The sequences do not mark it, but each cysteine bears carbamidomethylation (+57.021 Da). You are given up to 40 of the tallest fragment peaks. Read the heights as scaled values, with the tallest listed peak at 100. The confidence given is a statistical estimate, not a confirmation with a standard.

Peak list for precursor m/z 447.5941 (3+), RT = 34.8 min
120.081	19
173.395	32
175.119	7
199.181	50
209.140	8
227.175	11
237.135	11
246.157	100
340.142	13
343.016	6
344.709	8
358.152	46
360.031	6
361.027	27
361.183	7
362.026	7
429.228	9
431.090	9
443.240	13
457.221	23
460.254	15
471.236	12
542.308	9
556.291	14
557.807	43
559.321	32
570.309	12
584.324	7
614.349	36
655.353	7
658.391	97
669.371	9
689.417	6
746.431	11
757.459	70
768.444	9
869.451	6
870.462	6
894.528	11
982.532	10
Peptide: LLGYHVVVVDAR [99%]
Chemical formula: C62H101N17O16; Calculated mass: 1339.7612 Da; Mass error: -0.6 ppm; Matched intensity: 70%; Bonds covered: 10 of 11; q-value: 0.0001; Residues the ladder does not order: G3-Y4
Peak labels: y1 = 175.119; a2 = 199.181; int. HV-CO = 209.140; b2 = 227.175; int. HV = 237.135; y2 = 246.157; int. GYH = 358.152; y3 = 361.183; int. GYHV = 457.221; y4 = 460.254; int. LGYH = 471.236; y10++ = 557.807; y5 = 559.321; b5 = 584.324; y11++ = 614.349; y6 = 658.391; y7 = 757.459; y8 = 894.528

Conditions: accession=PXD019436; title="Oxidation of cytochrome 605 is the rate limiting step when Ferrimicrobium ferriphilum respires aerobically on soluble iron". organism=Ferrimicrobium acidiphilum DSM 19497. Cleaved with trypsin. MS/MS on Orbitrap Fusion, fragmentation by HCD.